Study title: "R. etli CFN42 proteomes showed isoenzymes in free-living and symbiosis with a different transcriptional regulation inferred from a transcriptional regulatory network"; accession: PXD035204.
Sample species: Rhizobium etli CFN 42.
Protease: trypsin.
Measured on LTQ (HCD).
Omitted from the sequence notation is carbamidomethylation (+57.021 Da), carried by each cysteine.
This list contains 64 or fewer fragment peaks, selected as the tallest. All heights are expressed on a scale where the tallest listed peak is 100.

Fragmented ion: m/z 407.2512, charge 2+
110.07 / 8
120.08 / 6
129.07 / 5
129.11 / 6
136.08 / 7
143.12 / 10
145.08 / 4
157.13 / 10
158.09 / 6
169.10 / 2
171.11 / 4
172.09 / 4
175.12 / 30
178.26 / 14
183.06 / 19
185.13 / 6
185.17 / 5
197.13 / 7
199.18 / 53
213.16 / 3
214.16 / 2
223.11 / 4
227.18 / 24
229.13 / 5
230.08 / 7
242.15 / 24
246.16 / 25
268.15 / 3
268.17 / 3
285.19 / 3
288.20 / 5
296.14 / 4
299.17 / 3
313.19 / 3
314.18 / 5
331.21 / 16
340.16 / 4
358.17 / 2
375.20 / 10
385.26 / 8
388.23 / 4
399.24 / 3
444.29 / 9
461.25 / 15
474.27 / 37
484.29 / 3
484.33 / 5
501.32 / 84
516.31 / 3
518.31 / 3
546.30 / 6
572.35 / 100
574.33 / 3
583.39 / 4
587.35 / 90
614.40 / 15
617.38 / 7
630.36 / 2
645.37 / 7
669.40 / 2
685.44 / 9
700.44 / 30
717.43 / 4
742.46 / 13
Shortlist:
  AGLAGLGVR | 0.99
Modifications: none | Elemental formula: C35H64N12O10 | Theoretical neutral mass: 812.4868 Da | Mass error: +1.2 ppm | Backbone bonds with an ion: 7 of 8 | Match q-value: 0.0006 | Species: Rhizobium etli | Order not fixed by the main ion series: G7-V8
Assignments:
572.35 → y6
501.32 → y5
175.12 → y1
242.15 → b3
331.21 → y3
742.46 → y8
685.44 → y7
444.29 → y4
158.09 → y1-NH3
314.18 → y3-NH3
129.07 → b2
285.19 → a4
313.19 → b4
299.17 → int. GLAG
484.29 → y5-NH3
214.16 → a3